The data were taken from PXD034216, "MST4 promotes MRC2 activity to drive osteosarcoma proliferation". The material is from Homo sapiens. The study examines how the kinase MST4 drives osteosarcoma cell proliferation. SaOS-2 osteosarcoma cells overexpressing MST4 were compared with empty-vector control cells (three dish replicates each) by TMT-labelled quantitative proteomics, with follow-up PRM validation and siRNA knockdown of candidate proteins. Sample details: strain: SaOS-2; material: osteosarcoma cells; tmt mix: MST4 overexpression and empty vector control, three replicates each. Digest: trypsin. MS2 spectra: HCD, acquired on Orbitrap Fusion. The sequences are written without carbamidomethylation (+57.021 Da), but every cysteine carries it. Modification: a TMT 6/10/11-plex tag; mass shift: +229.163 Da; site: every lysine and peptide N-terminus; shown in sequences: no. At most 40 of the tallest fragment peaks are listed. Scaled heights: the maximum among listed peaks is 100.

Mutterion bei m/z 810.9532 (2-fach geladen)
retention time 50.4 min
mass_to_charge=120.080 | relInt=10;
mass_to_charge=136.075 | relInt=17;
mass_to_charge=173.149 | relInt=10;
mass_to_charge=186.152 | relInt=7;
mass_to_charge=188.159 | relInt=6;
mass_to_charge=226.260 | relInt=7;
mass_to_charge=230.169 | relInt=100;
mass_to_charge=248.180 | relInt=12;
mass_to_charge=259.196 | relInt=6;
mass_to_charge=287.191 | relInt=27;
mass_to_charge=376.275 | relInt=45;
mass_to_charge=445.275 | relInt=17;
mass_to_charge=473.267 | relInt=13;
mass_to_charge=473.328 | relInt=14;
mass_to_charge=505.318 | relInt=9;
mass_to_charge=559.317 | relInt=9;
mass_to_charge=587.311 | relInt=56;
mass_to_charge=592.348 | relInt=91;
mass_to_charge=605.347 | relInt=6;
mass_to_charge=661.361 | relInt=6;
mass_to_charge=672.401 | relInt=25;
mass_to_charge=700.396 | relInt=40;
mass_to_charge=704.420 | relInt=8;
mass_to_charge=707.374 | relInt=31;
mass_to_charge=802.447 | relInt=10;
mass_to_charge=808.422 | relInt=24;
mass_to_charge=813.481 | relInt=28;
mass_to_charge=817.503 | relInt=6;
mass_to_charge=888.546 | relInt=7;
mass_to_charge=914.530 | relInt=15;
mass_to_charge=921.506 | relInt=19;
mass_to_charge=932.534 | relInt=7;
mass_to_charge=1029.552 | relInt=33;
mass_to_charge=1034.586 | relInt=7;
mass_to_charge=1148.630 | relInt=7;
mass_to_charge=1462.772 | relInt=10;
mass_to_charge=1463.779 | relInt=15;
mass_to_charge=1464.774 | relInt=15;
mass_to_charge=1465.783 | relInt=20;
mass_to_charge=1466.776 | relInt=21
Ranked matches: {"GWNILTN[+0.9840]SEK": "99%"}
Modified residues: deamidation on N7; Share of listed intensity explained: 74%; Backbone bonds with an ion: 9 of 9; Precursor neutral mass: 1619.892 Da; Residues whose order the peaks leave open: none
Interpreted peaks: 230.17 (whole tag) | 592.35 (y3) | 587.31 (b3) | 376.28 (y1) | 700.40 (b4) | 1029.55 (b7) | 707.37 (y4) | 813.48 (b5) | 287.19 (b1) | 672.40 (a4) | 808.42 (y5) | 921.51 (y6) | 445.28 (a2) | 914.53 (b6) | 473.27 (b2) | 559.32 (a3) | 505.32 (y2) | 1148.63 (y8) | 1034.59 (y7) | 259.20 (a1)